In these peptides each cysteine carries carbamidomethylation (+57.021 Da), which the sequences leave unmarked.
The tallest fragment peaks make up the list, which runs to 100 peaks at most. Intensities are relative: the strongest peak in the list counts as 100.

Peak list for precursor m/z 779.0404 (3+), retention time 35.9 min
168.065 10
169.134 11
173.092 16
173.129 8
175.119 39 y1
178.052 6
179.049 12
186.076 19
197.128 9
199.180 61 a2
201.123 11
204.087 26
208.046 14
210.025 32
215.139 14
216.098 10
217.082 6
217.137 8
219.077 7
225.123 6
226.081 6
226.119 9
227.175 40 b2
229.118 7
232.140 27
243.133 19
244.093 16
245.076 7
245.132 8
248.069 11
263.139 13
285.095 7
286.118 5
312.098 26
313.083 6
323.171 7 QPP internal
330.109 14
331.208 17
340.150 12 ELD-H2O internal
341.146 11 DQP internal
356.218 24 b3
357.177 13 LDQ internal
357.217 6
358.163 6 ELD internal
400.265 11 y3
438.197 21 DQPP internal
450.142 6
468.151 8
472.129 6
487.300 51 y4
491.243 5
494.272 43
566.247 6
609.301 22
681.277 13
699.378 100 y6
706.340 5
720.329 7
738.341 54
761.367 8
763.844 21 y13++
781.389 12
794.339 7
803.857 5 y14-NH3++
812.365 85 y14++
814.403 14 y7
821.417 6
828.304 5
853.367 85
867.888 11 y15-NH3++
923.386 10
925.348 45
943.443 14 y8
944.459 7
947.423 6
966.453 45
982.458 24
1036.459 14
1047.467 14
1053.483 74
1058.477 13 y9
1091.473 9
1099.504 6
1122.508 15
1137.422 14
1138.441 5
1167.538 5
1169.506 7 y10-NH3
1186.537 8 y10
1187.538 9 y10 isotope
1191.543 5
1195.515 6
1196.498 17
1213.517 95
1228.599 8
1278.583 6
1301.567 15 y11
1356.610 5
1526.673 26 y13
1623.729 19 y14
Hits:
- LLELDQPPQDQDEDPDSPKR - confident
Precursor error: +0.8 ppm
Cleavages seen: 13 of 19

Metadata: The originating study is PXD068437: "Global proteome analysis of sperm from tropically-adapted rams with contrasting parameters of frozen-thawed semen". Organism(s): Ovis aries. Label-free shotgun proteomics of sperm from tropically adapted hair rams classified as high or low semen freezability based on the loss of post-thaw motility. Each ram contributed two pooled sperm samples, from odd- and even-numbered collection days, each run in technical duplicate. The aim was to find proteins linked to sperm cryotolerance. The sample: strain: hair sheep. The digesting enzyme was trypsin. Analysis was carried out on Q Exactive Plus.